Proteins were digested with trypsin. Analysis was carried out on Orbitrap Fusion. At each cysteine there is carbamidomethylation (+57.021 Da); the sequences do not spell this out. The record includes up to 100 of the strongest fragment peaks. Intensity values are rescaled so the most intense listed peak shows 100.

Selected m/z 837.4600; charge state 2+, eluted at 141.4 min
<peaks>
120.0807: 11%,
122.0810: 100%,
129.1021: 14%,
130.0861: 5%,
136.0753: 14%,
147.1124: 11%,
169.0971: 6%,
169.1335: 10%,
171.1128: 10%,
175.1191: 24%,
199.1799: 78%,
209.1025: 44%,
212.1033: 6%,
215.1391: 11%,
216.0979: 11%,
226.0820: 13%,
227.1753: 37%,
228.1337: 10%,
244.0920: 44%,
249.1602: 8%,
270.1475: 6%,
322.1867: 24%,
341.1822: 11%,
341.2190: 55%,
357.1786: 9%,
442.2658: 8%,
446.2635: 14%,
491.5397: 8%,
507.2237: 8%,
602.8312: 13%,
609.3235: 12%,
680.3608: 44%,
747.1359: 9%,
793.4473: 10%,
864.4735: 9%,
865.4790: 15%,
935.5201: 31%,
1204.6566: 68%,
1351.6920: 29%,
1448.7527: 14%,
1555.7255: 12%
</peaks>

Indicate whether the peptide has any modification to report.
Nope.

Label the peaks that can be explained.
y1 +K = 147.1124, y4 +GLE = 446.2635, y5 +Y = 609.3235, y6 +A = 680.3608, y7 +I = 793.4473, y9 +AA = 935.5201, y12 +PTA = 1204.6566, y12^2 = 602.8312, b2 +II = 227.1753, b3 +N = 341.2190, y1-H2O = 129.1021, y1-NH3 = 130.0861, a2 = 199.1799, GL internal = 171.1128, NE-CO internal = 216.0979, NE-H2O internal = 226.0820, IN internal = 228.1337, NE internal = 244.0920, PTAA internal = 341.1822, INE internal = 357.1786, immonium Y = 136.0753

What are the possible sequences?
IINEPTAAAIAYGLEK
Reliability: 99%

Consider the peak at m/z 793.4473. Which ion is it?
m/z 793.4473 is identified as y7, representing the last 7 residues (IAYGLEK), charge 1+.

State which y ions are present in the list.
y1, y4, y5, y6, y7, y9 and y12.

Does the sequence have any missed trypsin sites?
There are none.

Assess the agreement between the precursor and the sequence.
Error +1.1 ppm vs. calculated m/z 837.4591.